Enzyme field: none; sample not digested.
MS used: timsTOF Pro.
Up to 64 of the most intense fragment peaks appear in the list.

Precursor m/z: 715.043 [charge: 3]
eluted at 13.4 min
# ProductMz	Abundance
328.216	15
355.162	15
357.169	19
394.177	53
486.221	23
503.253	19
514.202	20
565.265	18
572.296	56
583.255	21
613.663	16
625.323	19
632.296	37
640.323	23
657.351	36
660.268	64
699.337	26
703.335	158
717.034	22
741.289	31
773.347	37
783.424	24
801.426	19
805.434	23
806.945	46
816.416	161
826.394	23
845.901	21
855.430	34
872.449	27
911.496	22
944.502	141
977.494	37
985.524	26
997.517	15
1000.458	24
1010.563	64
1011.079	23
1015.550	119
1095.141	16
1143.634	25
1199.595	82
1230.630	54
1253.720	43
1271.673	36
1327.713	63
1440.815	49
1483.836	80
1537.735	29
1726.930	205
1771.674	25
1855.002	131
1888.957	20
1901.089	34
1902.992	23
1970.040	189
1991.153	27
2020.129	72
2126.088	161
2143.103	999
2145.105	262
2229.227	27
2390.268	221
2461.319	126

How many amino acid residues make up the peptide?
Residue count: 18.

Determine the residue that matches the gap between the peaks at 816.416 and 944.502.
The residue mass of lysine (K) is 128.095, which matches the gap of 128.086.

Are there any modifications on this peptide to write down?
Yes, it bears acetylation on the N-terminus.

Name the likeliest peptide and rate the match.
1) [+42.0106]-MDKNELVQKAKLAEQAER | secure

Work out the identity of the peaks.
503.253: y4 | 632.296: y5 +E | 703.335: y6 +A | 816.416: y7 +L | 944.502: y8 +K | 1015.550: y9 +A | 1143.634: y10 +K | 1271.673: y11 +Q | 1483.836: y13 +LV | 806.945: y14++ +E | 1726.930: y15 +N | 1855.002: y16 +K | 1970.040: y17 +D | 985.524: y17++ | 657.351: y17+++ | 660.268: b5 | 773.347: b6 +L | 1000.458: b8 +VQ | 1199.595: b10 +KA | 1327.713: b11 +K | 1440.815: b12 +L | 486.221: y4-NH3 | 997.517: y9-H2O | 1253.720: y11-H2O | 514.202: b4-NH3 | 911.496: b16-H2O++ | 2143.103: precursor